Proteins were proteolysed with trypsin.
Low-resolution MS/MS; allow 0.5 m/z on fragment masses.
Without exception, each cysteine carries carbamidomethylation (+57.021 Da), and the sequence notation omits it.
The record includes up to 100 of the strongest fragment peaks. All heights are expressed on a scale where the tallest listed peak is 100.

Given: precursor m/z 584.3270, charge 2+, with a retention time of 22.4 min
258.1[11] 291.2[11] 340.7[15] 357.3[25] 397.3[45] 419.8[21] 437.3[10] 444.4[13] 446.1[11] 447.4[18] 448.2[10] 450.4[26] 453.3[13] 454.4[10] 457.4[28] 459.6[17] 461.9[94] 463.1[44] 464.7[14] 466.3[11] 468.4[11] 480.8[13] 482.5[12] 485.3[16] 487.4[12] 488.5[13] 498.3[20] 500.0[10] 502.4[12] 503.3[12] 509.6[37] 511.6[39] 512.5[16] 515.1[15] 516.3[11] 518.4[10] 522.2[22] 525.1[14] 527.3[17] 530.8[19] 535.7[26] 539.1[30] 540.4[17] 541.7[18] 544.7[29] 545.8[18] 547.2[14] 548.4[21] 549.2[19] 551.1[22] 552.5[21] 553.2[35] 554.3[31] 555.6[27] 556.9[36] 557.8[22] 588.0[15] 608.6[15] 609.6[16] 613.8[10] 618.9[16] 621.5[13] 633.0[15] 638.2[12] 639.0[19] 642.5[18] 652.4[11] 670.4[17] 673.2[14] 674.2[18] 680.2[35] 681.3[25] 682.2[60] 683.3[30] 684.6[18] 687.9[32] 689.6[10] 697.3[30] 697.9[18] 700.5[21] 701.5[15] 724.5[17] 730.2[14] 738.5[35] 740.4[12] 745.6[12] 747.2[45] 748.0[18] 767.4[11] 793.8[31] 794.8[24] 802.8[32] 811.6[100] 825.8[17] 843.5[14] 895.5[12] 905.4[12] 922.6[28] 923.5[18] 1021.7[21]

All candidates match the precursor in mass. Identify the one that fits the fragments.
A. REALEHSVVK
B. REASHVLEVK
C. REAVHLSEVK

Answer: B

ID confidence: 95%
Interpreted peaks: b3+ (357.3), b7++ or y7-H2O++ (397.3), b4+ (444.4), b8++ (461.9), y4+ (488.5), b9++ (511.6), y6+ (724.5), y7+ (811.6), b8+ (922.6), b8+ isotope (923.5), b9+ (1021.7)